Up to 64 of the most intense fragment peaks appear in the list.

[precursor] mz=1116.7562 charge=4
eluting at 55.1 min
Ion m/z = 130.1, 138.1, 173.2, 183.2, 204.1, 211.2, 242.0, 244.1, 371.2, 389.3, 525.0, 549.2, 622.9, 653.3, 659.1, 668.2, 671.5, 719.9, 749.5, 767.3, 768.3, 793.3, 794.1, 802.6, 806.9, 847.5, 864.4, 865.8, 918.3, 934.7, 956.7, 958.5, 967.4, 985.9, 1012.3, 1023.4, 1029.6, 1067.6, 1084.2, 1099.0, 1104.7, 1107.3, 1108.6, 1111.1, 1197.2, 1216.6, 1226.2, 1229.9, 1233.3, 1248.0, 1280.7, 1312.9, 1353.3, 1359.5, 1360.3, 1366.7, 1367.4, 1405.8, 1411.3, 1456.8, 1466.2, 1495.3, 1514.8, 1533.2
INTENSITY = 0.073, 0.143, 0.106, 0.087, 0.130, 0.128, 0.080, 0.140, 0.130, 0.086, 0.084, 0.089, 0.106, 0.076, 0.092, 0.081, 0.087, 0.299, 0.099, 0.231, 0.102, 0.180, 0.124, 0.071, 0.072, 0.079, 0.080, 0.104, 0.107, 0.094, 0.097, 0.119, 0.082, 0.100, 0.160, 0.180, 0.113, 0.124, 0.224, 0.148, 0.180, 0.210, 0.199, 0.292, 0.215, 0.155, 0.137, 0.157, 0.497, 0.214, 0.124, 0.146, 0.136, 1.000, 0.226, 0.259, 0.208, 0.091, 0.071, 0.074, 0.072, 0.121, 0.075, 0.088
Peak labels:
130.1,y1-NH3
173.2,b2
242.0,b3-H2O
371.2,b4-H2O
389.3,b4
525.0,y9^2+
622.9,y11^2+
671.5,y12^2+
719.9,y13^2+
749.5,y6-H2O or b8-H2O
767.3,y6 or b8
956.7,y17^2+
1233.3,y32^3+
1359.5,y36^3+
1405.8,b14
1456.8,y25-H2O^2+
Leading candidate: TASEPPLAPPVSEEEDEEEEEEEDDNEPPPVIAPRPEHTK
Est. probability: 90%
Elemental formula: C189H287N47O78 | Calculated mass: 4462.9936 Da | Precursor mass error: +0.5 ppm | Intensity explained: 33% | Cleavages seen: 9 of 39 | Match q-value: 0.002 | Source protein: Serine/threonine-protein kinase PAK 3 (Pak3, Q61036) | Species: Mus musculus | Neutral mass: 4462.996 Da

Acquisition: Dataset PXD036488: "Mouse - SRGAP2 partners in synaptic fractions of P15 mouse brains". Sample origin: Mus musculus. The sample: strain: Swiss; material: brain synaptic membrane fraction; time: postnatal day 15; extract: co-immunoprecipitation, on-bead tryptic digest. Protease: trypsin. Fragment spectra were generated by HCD and measured on Orbitrap Fusion. Fragment tolerance: 0.5 m/z.